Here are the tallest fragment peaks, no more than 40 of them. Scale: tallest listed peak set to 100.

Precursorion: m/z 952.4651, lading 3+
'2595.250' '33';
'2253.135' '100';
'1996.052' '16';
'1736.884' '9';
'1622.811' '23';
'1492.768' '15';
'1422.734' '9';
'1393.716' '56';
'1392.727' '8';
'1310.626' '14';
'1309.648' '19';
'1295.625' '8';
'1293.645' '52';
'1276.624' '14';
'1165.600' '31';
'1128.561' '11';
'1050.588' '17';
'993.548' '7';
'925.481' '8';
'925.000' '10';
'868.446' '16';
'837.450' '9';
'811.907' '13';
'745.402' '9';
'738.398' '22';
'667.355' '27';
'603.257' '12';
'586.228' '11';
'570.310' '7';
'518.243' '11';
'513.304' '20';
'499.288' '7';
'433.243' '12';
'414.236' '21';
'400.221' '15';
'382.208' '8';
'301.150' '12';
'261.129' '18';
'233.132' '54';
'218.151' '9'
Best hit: M(ox)IGGNNPC(cam)FIIAEIGQNHQGDIEIAK, fairly confident
Molecular formula: C122H195N35O40S2
Mass error: -0.3 ppm
Backbone bonds with an ion: 10 of 25
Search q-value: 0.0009
Protein: N-acetylneuraminate-9-phosphate synthase (nansa, Q6P0K4)
Location: 12-37
Measured neutral mass: 2854.373 Da
Peak identities: {"218.15": "y2", "233.13": "a2", "261.13": "b2", "518.24": "PC(cam)FI internal", "586.23": "b6-NH3", "603.26": "b6", "745.40": "y7", "811.91": "y15 2+", "868.45": "y16 2+", "925.00": "y17 2+", "1309.65": "y12", "1310.63": "b24-H2O 2+", "1422.73": "y13", "1622.81": "y15", "1996.05": "y18", "2253.14": "y20", "2595.25": "y24"}

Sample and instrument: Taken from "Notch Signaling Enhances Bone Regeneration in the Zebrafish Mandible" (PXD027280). The sample was prepared from Danio rerio. Conditions of this sample: material: regenerating mandible tissue. The protease used was trypsin. Data were collected on Q Exactive HF. Note that fragments of known charge are reported as if singly charged.